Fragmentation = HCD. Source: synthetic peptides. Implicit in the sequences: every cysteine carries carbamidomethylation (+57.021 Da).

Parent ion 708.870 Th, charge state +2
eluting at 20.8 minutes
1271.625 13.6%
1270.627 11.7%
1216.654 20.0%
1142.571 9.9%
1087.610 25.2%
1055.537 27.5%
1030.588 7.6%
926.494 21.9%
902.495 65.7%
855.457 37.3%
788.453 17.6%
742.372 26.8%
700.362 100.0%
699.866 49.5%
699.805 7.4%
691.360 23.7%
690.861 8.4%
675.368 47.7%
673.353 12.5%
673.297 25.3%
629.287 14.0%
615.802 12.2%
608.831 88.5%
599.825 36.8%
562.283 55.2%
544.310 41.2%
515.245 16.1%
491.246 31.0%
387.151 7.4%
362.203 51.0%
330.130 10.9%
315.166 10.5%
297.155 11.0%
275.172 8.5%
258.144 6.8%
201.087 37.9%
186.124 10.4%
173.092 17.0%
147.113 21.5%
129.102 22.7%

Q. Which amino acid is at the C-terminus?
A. Lysine, written K.

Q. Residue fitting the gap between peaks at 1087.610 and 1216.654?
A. Measured gap 129.044 versus residue mass 129.043: a match to glutamate (E).

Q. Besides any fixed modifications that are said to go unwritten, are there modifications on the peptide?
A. No, there is none to report.

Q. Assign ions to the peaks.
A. 147.11 = y1 +K, 275.17 = y2 +Q, 362.20 = y3 +S, 491.25 = y4 +E, 562.28 = y5 +A, 675.37 = y6 +L, 788.45 = y7 +I, 902.50 = y8 +N, 1030.59 = y9 +K, 1087.61 = y10 +G, 544.31 = y10 2+, 1216.65 = y11 +E, 608.83 = y11 2+, 673.35 = y12 2+ +E, 201.09 = b2 +AE, 330.13 = b3 +E, 387.15 = b4 +G, 515.25 = b5 +K, 629.29 = b6 +N, 742.37 = b7 +I, 855.46 = b8 +L, 926.49 = b9 +A, 1055.54 = b10 +E, 1142.57 = b11 +S, 1270.63 = b12 +Q, 129.10 = y1-H2O, 258.14 = y2-NH3, 599.83 = y11-H2O 2+, 173.09 = a2, 699.87 = precursor-H2O 2+, 700.36 = precursor-NH3 2+, 186.12 = internal GK, 297.16 = internal EGK-H2O, 315.17 = internal EGK, 1271.63 = b12 M+1

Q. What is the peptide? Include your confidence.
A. AEEGKNILAESQK (99%)

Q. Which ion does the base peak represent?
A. The m/z 700.362 peak is precursor-NH3 2+, meaning the whole peptide after loss of ammonia.

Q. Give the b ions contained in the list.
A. b2, b3, b4, b5, b6, b7, b8, b9, b10, b11 and b12.

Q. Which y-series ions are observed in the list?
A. y1, y2, y3, y4, y5, y6, y7, y8, y9, y10, y11 and y12.

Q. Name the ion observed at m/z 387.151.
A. m/z 387.151 is b4: the first 4 residues (AEEG), charge 1+.